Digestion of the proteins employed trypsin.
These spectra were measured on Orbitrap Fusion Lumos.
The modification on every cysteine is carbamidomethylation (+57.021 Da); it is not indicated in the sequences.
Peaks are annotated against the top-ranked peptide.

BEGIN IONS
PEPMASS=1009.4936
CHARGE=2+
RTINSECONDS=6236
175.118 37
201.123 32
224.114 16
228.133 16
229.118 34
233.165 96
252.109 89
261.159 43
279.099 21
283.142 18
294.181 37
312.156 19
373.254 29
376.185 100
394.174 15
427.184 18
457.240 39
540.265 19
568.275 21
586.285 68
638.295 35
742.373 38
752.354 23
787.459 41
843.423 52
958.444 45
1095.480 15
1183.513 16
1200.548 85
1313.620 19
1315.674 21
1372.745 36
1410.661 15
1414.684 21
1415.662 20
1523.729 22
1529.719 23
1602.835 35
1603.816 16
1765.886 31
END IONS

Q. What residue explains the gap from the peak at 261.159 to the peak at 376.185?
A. gap=115.026; residue=aspartate (D); residue mass=115.027

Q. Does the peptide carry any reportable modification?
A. No modifications to list.

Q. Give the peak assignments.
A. 376.185 = b3, 233.165 = a2, 1200.548 = y10, 586.285 = y4, 843.423 = y7, 958.444 = y8, 261.159 = b2, 457.240 = y3, 742.373 = y6, 294.181 = y2, 229.118 = LD internal, 201.123 = LD-CO internal, 1529.719 = y13, 1414.684 = y12, 568.275 = y4-H2O, 1415.662 = b13-NH3, 1313.620 = y11, 228.133 = LN internal, 1183.513 = y10-NH3

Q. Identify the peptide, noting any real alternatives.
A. FLDLDTLNQDTGVEYFK
Probability correct: 99%

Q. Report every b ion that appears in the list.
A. b2 and b3.